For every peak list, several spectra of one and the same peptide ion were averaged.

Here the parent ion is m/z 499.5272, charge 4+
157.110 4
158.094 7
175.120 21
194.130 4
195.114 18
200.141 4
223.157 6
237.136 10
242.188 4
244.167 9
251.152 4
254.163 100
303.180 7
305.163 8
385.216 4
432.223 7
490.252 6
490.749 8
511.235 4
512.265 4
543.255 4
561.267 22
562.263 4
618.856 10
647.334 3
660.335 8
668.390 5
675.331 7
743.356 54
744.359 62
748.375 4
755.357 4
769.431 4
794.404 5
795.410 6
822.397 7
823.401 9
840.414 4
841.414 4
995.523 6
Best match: LKEVAEIRAPEVVEEQR
Confidence in the match: 90%
Other contenders: -
Modified residues: none | Chemical formula: C86H147N25O29 | Order taken from the database: L1-K2, E3-E11
Labelled peaks: y_1 = 175.120, y_2 = 303.180, y_3 = 432.223, y_4 = 561.267, y_5 = 660.335, b_2 = 242.188, b_11^2+ = 618.856, b_12^2+ = 668.390, y_1-H2O = 157.110, y_1-NH3 = 158.094, y_4-H2O = 543.255, y_4 isotope = 562.263

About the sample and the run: Sample organism: Escherichia coli. Note that fragmentation was by HCD.